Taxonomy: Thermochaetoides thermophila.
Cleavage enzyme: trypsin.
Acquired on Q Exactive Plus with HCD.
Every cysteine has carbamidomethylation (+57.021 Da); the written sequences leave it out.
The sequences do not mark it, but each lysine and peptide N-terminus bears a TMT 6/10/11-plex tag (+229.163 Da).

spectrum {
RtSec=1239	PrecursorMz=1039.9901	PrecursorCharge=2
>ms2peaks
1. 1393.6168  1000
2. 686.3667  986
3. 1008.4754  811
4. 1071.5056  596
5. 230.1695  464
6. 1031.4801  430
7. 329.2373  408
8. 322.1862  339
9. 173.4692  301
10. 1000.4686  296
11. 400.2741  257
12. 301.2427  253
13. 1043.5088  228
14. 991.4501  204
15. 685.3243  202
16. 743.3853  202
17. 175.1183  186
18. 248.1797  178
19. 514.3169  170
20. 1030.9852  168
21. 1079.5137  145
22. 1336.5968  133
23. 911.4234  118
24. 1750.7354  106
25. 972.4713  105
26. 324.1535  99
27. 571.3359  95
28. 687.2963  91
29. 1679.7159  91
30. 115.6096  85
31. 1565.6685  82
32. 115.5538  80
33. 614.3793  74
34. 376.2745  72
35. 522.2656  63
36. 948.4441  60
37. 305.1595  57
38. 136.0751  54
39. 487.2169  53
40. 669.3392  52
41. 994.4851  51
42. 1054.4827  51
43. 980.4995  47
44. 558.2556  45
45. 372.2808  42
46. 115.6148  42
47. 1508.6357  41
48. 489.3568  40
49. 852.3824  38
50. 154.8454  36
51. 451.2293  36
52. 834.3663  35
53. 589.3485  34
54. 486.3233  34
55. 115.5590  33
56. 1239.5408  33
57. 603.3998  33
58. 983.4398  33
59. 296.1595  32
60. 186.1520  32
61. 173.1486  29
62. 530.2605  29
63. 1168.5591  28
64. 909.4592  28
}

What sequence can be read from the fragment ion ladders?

Neutral mass 2077.966 Da (precursor m/z 1039.9901, 2+).

Reading the y ions from the C-terminus, with water plus a proton (19.018) as the start:
y1 175.1183: +156.1005 = R
y2 322.1862: +147.0679 = F
y3 451.2293: +129.0431 = E
y4 522.2656: +71.0363 = A
y5 685.3243: +163.0587 = Y
y7 911.4234: +226.0991 = perhaps E + P (order unknown)
y8 1008.4754: +97.0520 = P
y9 1079.5137: +71.0383 = A
y10 1239.5408: +160.0271 = C(+57.02)
y11 1336.5968: +97.0560 = P
y12 1393.6168: +57.0200 = G
y13 1508.6357: +115.0189 = D
y14 1565.6685: +57.0328 = G
y15 1679.7159: +114.0474 = N
y16 1750.7354: +71.0195 = A
Gap between the last y ion and the whole peptide (MH+): 328.24 = V with the terminal +229.16

Starting from a proton (1.007), the b series reads from the N-terminus:
b1 329.2373: +328.2300 = V with the terminal +229.16
b2 400.2741: +71.0368 = A
b3 514.3169: +114.0428 = N
b4 571.3359: +57.0190 = G
b5 686.3667: +115.0308 = D
b6 743.3853: +57.0186 = G
b8 1000.4686: +257.0833 = perhaps C(+57.02) + P, or E + Q (order unknown)
b9 1071.5056: +71.0370 = A
b10 1168.5591: +97.0535 = P

Together the steps give VANGDGPCAP<gap 226.0991>YAEFR, with each open stretch written as its mass.

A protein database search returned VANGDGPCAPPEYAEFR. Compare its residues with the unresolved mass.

The gap of 226.0991 is PE, calculated 226.095.
The peptide's calculated mass is 2077.973 Da.

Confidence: very high, 99%
What each peak is:
136.0751,Imm-Y
175.1183,y1
230.1695,cleaved tag
301.2427,a1
305.1595,y2-17
322.1862,y2
324.1535,int. PPE
329.2373,b1
372.2808,a2
400.2741,b2
451.2293,y3
486.3233,a3
487.2169,int. PPEY
514.3169,b3
522.2656,y4
558.2556,int. PPEYA
571.3359,b4
669.3392,b5-17
685.3243,y5
686.3667,b5
687.2963,int. PPEYAE
743.3853,b6
911.4234,y7
972.4713,a8
983.4398,b8-17
991.4501,y8-17
1000.4686,b8
1008.4754,y8
1030.9852,parent-18^2+
1031.4801,parent-17^2+
1043.5088,a9
1054.4827,b9-17
1071.5056,b9
1079.5137,y9
1168.5591,b10
1239.5408,y10
1336.5968,y11
1393.6168,y12
1508.6357,y13
1565.6685,y14
1679.7159,y15
1750.7354,y16